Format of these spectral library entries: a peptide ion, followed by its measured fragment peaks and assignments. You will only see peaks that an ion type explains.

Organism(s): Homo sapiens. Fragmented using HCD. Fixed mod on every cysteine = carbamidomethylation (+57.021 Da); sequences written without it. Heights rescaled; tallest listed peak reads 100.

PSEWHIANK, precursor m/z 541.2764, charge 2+
110.072 58% "imm(H)"; 129.102 100% "y1-H2O"; 130.086 31% "y1-NH3"; 147.113 43% "y1"
157.097 55% "a2"; 159.091 16% "imm(W)"; 167.081 28% "b2-H2O"; 185.092 36% "b2"
217.082 5% "internal SE"; 223.156 13% "internal HI-CO"; 244.128 18% "y2-NH3"; 251.150 22% "internal HI"
261.156 45% "y2"; 296.123 32% "b3-H2O"; 314.134 27% "b3"; 319.139 10% "b5++"
324.145 24% "internal WH"; 332.193 51% "y3"; 384.711 8% "y6++"; 411.199 8% "b7++"
435.177 10% "internal EWH-H2O"; 437.229 22% "internal WHI"; 445.276 32% "y4"; 453.186 20% "internal EWH"
472.219 10% "a4"; 492.748 21% "y8++"; 500.212 9% "b4"; 532.765 5% "precursor-NH3++"
566.273 13% "internal EWHI"; 582.335 52% "y5"; 609.277 28% "a5"; 637.272 63% "b5"
722.359 9% "a6"; 750.355 24% "b6"; 768.414 34% "y6"; 821.393 14% "b7"
897.460 27% "y7"; 966.481 13% "y8-H2O"; 967.468 13% "y8-NH3"; 984.490 71% "y8"
Est. probability: 0.99

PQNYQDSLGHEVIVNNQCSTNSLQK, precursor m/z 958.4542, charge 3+
110.072 21% "imm(H)"; 129.102 19% "y1-H2O"; 130.086 5% "y1-NH3"; 136.075 6% "imm(Y)"
147.112 8% "y1"; 198.124 20% "a2"; 226.118 66% "b2"; 243.108 8% "internal QN"
257.161 8% "y2-H2O"; 258.145 10% "y2-NH3"; 275.170 6% "y2"; 340.162 27% "b3"
524.249 7% "y9-H2O++"; 570.756 36% "b10++"; 589.329 7% "y5"; 626.772 7% "b11-NH3++"
635.277 100% "b11++"; 675.803 8% "b12-H2O++"; 676.301 25% "b12-NH3++"; 684.812 86% "b12++"
732.833 9% "b13-NH3++"; 741.353 33% "b13++"; 746.306 12% "b6"; 777.412 21% "y7"
937.438 44% "y8"; 952.770 25% "precursor-NH3+++"; 1065.495 9% "y9"; 1179.523 22% "y10"
1293.592 46% "y11"; 1324.613 9% "y23++"; 1368.607 11% "b12"; 1392.645 31% "y12"
Est. probability: 0.99

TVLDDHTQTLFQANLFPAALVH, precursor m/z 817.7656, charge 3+
101.072 17% "imm(Q)"; 110.072 28% "imm(H)"; 120.081 100% "imm(F)"; 141.103 8% "internal PA-CO"
156.077 57% "y1"; 169.097 17% "internal PA"; 173.129 61% "a2"; 183.113 6% "b2-H2O"
185.128 17% "internal AL"; 186.087 12% "internal AN"; 187.144 7% "internal TL-CO"; 197.129 7% "internal TL-H2O"
200.102 8% "internal QA"; 200.139 8% "internal NL-CO"; 201.123 34% "b2"; 215.139 9% "internal TL"
228.135 9% "internal NL"; 230.114 19% "internal TQ"; 240.134 44% "internal PAA"; 255.145 30% "y2"
276.134 21% "internal FQ"; 299.171 9% "internal ANL"; 304.181 10% "y6++"; 314.145 6% "internal QAN"
353.219 52% "internal PAAL"; 368.230 12% "y3"; 439.271 9% "y4"; 452.287 30% "internal PAALV"
607.357 51% "y6"; 681.323 9% "b6"; 754.425 19% "y7"; 782.370 8% "b7"
910.426 12% "b8"; 981.563 6% "y9"; 993.463 22% "b9-H2O"; 1011.472 22% "b9"
1052.586 7% "y10"; 1106.538 16% "b10-H2O"; 1124.555 26% "b10"; 1271.624 11% "b11"
Est. probability: 0.99